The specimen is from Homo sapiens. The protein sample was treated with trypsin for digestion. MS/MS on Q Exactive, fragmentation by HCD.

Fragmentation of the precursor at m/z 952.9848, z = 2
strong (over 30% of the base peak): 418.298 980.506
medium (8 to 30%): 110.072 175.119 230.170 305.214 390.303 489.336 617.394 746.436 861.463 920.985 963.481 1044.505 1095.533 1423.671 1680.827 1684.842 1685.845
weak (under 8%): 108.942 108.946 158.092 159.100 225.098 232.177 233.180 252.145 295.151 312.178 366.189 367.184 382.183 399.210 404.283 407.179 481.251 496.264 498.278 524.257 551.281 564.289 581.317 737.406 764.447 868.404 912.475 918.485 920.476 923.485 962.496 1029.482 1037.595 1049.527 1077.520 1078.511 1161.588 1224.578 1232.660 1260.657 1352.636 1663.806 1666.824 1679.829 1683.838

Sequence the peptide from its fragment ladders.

The 2+ precursor ion, m/z 952.9848, has neutral mass 1903.955 Da.

From the C-terminus, the y series, with water plus one proton (19.018) as its origin:
y1 175.119: +156.101 = R
y2 312.178: +137.059 = H
y3 399.210: +87.032 = S
y4 498.278: +99.068 = V
y ion 1044.505: +546.227 = a stretch of undetermined residues
From the final y ion to the full peptide (MH+): 860.46 = a stretch of undetermined residues

The b series is read from the N-terminus and starts from a proton (1.007):
b1 418.298: +417.291 = L/I with the terminal +304.21
b2 489.336: +71.038 = A
b3 617.394: +128.058 = Q
b4 746.436: +129.042 = E
b5 861.463: +115.027 = a mass that would fit D
b6 918.485: +57.022 = G
b8 1161.588: +243.103 = a gap that could be D + Q, or E + N, or G + W
b9 1260.657: +99.069 = V

Given the precursor mass, the b ion at 1260.657 and the y ion at 498.278 break bonds that are 147.03 apart: M(+15.99)

Sequence with mass gaps: [+304.2071]-LAQE<115.027>G<243.103>VM[+15.9949]VSHR. Any L could be I.

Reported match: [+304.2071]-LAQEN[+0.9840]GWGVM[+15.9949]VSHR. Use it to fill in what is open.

N[+0.9840] weighs 115.027, for the gap of 115.027.
WG weighs 243.101, for the gap of 243.103.
Peptide mass: 1903.954 Da (calculated).

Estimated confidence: 0.99
Assignments: {"110.072": "H immonium", "158.092": "y1-NH3", "175.119": "y1", "295.151": "y2-NH3", "305.214": "tag ion", "312.178": "y2", "382.183": "y3-NH3", "390.303": "a1", "399.210": "y3", "418.298": "b1", "481.251": "y4-NH3", "489.336": "b2", "498.278": "y4", "581.317": "y5-CH4SO", "617.394": "b3", "737.406": "y7-CH4SO", "746.436": "b4", "861.463": "b5", "918.485": "b6", "920.985": "precursor-CH4SO++", "923.485": "y8-CH4SO", "980.506": "y9-CH4SO", "1044.505": "y9", "1095.533": "y10-CH4SO", "1161.588": "b8", "1224.578": "y11-CH4SO", "1232.660": "a9", "1260.657": "b9", "1352.636": "y12-CH4SO", "1423.671": "y13-CH4SO"}